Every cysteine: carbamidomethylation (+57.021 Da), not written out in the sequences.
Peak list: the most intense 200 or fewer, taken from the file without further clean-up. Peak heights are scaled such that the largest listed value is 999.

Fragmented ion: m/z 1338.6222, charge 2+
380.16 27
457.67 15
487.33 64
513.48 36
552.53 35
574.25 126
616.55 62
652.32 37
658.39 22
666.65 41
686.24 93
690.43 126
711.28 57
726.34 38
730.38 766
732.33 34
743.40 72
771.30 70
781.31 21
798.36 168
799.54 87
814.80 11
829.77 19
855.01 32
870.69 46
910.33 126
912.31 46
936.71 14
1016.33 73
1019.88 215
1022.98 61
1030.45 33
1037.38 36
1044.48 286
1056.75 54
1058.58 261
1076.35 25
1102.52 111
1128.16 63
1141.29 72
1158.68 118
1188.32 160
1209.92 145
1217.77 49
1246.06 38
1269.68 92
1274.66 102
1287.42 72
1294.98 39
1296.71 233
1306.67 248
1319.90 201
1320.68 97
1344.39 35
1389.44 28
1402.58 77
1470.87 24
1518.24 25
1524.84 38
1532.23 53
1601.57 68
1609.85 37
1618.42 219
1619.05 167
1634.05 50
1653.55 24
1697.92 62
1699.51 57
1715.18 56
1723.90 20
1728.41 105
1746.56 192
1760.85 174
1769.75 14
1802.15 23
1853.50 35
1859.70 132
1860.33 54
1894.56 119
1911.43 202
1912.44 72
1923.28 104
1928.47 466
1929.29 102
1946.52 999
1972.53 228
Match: EQAM(ox)DLIIQDTDENTNVPEIM(ox)PK
P(correct): 99%
Modified residues: oxidation on M4 and oxidation on M21 | Calculated monoisotopic mass: 2675.2306 Da | Matched intensity: 41% | Protein: Centriolar coiled-coil protein of 110 kDa (CCP110, O43303) | Residues: 405-427 | Observed mass: 2675.230 Da
Interpreted peaks: 574.25 [b5-NH3], 686.24 [b6-H2O], 730.38 [y6], 912.31 [b8-H2O], 1030.45 [a9], 1044.48 [y9], 1058.58 [b9], 1158.68 [y10], 1209.92 [y21²⁺], 1274.66 [b11], 1287.42 [y11], 1389.44 [b12], 1402.58 [y12], 1601.57 [y14-NH3], 1618.42 [y14], 1746.56 [y15], 1859.70 [y16], 1946.52 [b17]

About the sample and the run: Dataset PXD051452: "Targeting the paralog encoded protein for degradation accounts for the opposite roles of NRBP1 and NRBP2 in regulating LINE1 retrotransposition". Organism of origin: Homo sapiens. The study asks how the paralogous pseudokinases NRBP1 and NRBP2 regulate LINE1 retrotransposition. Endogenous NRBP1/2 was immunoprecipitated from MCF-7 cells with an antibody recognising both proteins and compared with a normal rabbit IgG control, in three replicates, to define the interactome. Sample details: strain: MCF-7; material: cells; extract: immunoprecipitate, in-gel trypsin digest. Cleaved with trypsin. The fragment scans are low resolution (about ±0.5 m/z).